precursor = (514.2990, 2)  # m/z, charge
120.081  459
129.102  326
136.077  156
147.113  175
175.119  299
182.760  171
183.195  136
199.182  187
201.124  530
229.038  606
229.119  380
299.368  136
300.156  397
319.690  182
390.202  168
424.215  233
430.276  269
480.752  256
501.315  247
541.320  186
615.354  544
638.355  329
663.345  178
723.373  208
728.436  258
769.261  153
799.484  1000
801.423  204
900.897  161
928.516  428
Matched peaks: {"y1+ +R": 175.119, "y4+ +AAL": 430.276, "y5+ +A": 501.315, "y6+ +N": 615.354, "y7+ +L": 728.436, "y8+ +A": 799.484, "y9+ +E": 928.516, "b2+ +VE": 229.119, "b3+ +A": 300.156, "b8-NH3+": 723.373, "a2+": 201.124}
Proposed peptide: VEALNAAALR [0.99]
Modifications: none
Formula: C44H78N14O14
Precursor error: +1.2 ppm
Explained intensity: 51%
Bonds covered: 7 of 9
Protein: Spectrin beta chain, non-erythrocytic 4 (SPTBN4, Q9H254)
Residues: 591-600
Measured neutral mass: 1026.583 Da

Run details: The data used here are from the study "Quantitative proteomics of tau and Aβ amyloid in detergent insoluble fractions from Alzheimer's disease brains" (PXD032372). The material is from Homo sapiens. Recorded for this sample: material: frontal cortex; clinical group: Alzheimer's disease. enzyme=trypsin. Instrument: Orbitrap Eclipse; fragmentation: HCD.